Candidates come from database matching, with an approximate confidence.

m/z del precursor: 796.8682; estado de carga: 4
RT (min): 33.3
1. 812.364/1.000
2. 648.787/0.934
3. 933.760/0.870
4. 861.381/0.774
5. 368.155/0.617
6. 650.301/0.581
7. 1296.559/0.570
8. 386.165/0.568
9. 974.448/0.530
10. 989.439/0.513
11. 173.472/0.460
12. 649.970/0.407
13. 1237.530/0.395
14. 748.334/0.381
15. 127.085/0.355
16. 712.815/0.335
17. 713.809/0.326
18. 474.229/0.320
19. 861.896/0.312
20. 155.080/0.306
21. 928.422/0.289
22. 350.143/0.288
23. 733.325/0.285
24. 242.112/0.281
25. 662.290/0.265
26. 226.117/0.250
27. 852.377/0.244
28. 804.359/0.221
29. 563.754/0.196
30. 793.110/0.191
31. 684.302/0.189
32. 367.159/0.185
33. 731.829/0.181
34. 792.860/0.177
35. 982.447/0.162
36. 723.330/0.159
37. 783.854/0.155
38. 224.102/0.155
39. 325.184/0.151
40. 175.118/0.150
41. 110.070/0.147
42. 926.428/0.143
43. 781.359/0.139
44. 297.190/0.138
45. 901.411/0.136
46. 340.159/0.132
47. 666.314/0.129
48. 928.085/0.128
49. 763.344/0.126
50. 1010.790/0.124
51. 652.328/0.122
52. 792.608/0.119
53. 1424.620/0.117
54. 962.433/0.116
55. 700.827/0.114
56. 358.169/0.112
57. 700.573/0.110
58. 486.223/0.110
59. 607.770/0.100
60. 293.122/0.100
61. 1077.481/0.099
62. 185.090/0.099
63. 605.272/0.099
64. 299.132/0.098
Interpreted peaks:
- 175.118: y1 +R
- 474.229: y4 +P[Oxidation]GE
- 605.272: y5 +M
- 662.290: y6 +G
- 733.325: y7 +A
- 804.359: y8 +A
- 861.381: y9 +G
- 989.439: y10 +Q
- 563.754: y11^2 +H
- 1296.559: y13 +P[Oxidation]G
- 648.787: y13^2
- 684.302: y14^2 +A
- 1424.620: y15 +G
- 712.815: y15^2
- 748.334: y16^2 +A
- 783.854: y17^2 +A
- 812.364: y18^2 +G
- 861.896: y19^2 +V
- 974.448: y22^2 +PGA
- 649.970: y22^3
- 901.411: y30^3
- 933.760: y31^3 +P
- 1010.790: y34^3 +SGS
- 155.080: b2 +GP
- 242.112: b3 +S
- 299.132: b4 +G
- 386.165: b5 +S
- 1237.530: b14
- 731.829: b17^2 +PGA
- 781.359: b18^2 +V
- 486.223: y10-18^2
- 224.102: b3-18
- 368.155: b5-18
- 127.085: a2
- 358.169: a5
- 792.608: precursor-17^4
- 185.090: internal-PS
- 226.117: internal-PGA
- 325.184: internal-PGAV
- 367.159: internal-PGPD
- 110.070: imm H
- 650.301: y22^3 isotope
- 792.860: precursor-17^4 isotope
- 793.110: precursor-17^4 2nd isotope
Shortlist:
#1 GPSGSPGPDGNKGEPGAVGAAGAP[Oxidation]GHQGAAGMP[Oxidation]GER [70%]
#2 other [30%]
Observed mass: 3183.444 Da

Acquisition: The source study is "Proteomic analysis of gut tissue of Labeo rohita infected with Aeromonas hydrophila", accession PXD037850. The sample was prepared from Labeo rohita. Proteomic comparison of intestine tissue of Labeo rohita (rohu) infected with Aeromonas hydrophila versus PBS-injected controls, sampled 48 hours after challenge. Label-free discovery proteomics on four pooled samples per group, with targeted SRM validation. The proteins were cleaved with trypsin. Instrument = Orbitrap Fusion; fragmentation = HCD.